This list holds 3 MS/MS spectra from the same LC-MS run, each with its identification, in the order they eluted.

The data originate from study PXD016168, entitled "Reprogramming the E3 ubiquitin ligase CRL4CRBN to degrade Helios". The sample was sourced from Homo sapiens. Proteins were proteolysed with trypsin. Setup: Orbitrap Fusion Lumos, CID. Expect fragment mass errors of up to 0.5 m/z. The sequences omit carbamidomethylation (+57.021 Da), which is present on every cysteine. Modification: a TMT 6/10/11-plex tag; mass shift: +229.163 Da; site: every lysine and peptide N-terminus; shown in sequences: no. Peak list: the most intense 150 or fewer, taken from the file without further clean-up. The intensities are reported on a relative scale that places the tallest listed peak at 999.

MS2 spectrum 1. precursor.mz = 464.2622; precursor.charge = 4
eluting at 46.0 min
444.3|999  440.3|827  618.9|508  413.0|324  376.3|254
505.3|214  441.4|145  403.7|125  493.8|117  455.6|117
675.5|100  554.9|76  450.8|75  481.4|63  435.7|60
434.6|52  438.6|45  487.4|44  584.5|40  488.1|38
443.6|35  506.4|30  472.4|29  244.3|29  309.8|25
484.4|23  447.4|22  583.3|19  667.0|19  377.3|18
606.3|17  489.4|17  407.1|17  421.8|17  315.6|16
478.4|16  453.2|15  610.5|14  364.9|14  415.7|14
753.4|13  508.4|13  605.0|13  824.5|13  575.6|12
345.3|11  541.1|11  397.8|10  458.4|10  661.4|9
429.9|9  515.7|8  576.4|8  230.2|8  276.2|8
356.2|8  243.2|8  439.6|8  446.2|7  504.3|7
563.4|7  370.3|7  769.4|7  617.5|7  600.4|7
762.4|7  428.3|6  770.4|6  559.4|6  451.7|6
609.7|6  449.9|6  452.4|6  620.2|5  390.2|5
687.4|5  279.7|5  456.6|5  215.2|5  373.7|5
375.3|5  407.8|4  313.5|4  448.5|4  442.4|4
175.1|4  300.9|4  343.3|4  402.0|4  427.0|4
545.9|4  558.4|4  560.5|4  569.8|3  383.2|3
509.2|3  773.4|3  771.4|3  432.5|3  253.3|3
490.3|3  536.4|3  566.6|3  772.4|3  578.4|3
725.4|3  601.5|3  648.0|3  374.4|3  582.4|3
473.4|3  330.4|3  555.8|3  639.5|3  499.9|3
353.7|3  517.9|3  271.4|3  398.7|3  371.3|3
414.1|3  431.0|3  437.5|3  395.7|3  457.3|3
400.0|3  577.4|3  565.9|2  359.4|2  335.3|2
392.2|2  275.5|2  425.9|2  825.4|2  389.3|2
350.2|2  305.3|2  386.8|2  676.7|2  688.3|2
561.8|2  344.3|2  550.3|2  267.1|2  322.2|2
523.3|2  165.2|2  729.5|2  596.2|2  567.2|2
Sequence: LESQHHFQIEK
Posterior probability: 0.99
Labelled peaks: 376.3 = y1; 505.3 = y2; 309.8 = y3 2+; 447.4 = y5 2+; 584.5 = y7 2+; 472.4 = b2; 481.4 = b6 2+; 554.9 = b7 2+; 618.9 = b8 2+; 675.5 = b9 2+; 493.8 = b10 3+; 487.4 = y2-H2O; 455.6 = y9-H2O 3+; 403.7 = b5-H2O 2+; 444.3 = a2; 413.0 = b5 2+ or b8 3+; 377.3 = y1 isotope; 473.4 = b2 isotope; 506.4 = y2 isotope

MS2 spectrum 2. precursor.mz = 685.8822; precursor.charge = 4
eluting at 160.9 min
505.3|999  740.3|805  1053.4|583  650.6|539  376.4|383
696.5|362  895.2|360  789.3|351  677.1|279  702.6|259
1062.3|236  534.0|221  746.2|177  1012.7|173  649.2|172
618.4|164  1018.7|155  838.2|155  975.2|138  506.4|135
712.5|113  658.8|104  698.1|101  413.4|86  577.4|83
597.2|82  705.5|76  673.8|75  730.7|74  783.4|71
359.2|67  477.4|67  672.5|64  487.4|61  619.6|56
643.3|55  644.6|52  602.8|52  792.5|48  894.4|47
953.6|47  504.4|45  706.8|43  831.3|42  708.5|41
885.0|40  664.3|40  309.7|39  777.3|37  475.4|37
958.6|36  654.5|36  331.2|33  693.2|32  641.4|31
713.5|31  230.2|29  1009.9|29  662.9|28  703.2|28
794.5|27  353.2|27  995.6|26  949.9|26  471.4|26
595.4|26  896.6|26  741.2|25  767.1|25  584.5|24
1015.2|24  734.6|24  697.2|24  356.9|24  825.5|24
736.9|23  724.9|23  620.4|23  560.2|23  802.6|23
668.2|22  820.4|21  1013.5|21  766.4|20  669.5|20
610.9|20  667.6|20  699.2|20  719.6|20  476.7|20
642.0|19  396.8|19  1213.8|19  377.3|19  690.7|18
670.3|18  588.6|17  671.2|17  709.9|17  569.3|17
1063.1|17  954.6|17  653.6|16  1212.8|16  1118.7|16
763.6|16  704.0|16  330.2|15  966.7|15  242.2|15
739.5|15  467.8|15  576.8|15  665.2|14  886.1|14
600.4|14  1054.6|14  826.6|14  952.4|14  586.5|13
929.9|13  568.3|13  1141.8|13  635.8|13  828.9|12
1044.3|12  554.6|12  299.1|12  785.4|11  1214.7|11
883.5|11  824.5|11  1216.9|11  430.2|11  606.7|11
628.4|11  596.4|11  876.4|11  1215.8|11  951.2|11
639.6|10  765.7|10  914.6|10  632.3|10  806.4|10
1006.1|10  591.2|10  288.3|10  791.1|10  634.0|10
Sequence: IGALQLQLSQLHEQCSSLEK
Posterior probability: 0.99
Labelled peaks: 376.4 = y1; 505.3 = y2; 618.4 = y3; 705.5 = y4; 792.5 = y5; 838.2 = y12 2+; 958.6 = y14 2+; 1015.2 = y15 2+; 677.1 = y15 3+; 471.4 = b3; 584.5 = b4; 712.5 = b5; 825.5 = b6; 413.4 = b6 2+; 953.6 = b7; 534.0 = b8 2+; 577.4 = b9 2+; 698.1 = b11 2+; 895.2 = b14 2+; 975.2 = b15 2+; 1018.7 = b16 2+; 1062.3 = b17 2+; 1053.4 = b17-H2O 2+; 377.3 = y1 isotope; 506.4 = y2 isotope; 619.6 = y3 isotope; 713.5 = b5 isotope; 826.6 = b6 isotope; 954.6 = b7 isotope

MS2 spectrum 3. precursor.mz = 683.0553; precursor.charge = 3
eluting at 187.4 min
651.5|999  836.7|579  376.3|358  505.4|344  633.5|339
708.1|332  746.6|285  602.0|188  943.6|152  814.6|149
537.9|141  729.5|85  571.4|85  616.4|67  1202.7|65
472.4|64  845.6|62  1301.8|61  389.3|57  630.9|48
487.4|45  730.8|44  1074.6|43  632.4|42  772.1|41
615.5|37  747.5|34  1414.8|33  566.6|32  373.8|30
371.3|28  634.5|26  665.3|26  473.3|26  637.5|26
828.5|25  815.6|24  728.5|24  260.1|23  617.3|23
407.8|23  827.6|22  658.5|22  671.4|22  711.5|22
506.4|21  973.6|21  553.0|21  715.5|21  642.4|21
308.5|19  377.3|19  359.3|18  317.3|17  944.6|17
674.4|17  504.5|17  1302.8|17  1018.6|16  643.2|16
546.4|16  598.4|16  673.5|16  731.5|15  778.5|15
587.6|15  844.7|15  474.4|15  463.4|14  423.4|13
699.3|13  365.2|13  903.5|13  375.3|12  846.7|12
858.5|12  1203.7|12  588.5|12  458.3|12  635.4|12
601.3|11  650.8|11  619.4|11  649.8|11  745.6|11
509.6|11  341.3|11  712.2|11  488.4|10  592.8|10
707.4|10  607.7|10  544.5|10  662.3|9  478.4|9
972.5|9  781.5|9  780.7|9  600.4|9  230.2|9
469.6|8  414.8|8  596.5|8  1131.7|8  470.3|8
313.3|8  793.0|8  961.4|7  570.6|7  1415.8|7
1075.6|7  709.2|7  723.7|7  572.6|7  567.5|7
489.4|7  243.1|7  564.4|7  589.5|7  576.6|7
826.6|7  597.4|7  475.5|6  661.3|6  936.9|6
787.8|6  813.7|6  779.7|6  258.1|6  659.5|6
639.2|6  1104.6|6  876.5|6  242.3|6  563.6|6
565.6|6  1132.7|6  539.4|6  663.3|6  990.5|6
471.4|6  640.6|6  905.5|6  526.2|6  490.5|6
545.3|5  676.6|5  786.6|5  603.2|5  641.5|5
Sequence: DIISGVEMQVLQEK
Posterior probability: 0.99
Labelled peaks: 376.3 = y1; 505.4 = y2; 633.5 = y3; 746.6 = y4; 373.8 = y4 2+; 845.6 = y5; 973.6 = y6; 553.0 = y7 2+; 571.4 = b3; 658.5 = b4; 715.5 = b5; 814.6 = b6; 943.6 = b7; 472.4 = b7 2+; 1074.6 = b8; 537.9 = b8 2+; 1202.7 = b9; 602.0 = b9 2+; 1301.8 = b10; 651.5 = b10 2+; 1414.8 = b11; 708.1 = b11 2+; 772.1 = b12 2+; 836.7 = b13 2+; 615.5 = y3-H2O; 616.4 = y3-NH3; 728.5 = y4-H2O; 729.5 = y4-NH3; 642.4 = b10-H2O 2+; 377.3 = y1 isotope; 506.4 = y2 isotope; 572.6 = b3 isotope; 617.3 = y3-NH3 isotope; 634.5 = y3 isotope; 659.5 = b4 isotope; 747.5 = y4 isotope; 815.6 = b6 isotope; 846.7 = y5 isotope; 944.6 = b7 isotope; 1075.6 = b8 isotope; 1203.7 = b9 isotope; 1302.8 = b10 isotope; 1415.8 = b11 isotope